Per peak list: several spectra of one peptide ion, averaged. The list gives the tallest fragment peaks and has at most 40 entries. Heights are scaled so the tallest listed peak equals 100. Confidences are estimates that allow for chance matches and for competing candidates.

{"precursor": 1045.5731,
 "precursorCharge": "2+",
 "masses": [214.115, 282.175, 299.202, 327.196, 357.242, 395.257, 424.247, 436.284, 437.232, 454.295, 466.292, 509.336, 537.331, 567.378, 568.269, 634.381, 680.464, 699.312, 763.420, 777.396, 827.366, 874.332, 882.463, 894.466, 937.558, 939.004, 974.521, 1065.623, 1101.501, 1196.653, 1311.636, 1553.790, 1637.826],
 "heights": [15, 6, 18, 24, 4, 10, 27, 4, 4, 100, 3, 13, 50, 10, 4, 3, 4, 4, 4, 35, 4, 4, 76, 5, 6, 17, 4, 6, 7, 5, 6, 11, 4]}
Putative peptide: AAALPLPEMMQQEIIPPLK (0.99)
PTMs: none
Matched intensity: 94%
Bond coverage: 14 of 18
Assigned peaks: 454.30 (y4); 882.46 (y15++); 537.33 (b6); 777.40 (y13++); 424.25 (b5); 327.20 (b4); 299.20 (a4); 939.00 (y16++); 214.12 (b3); 509.34 (a6); 1553.79 (y13); 567.38 (y5); 395.26 (internal ALPL); 282.18 (internal ALP); 1065.62 (y9); 937.56 (y8); 894.47 (b9); 1196.65 (y10); 357.24 (y3); 763.42 (b8); 974.52 (y17++); 680.46 (y6); 437.23 (internal PLPE); 699.31 (internal PLPEMM); 436.28 (y4-H2O); 568.27 (internal PLPEM); 634.38 (b7)

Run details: The sample was obtained from Zea mays. Dissociation method: CID.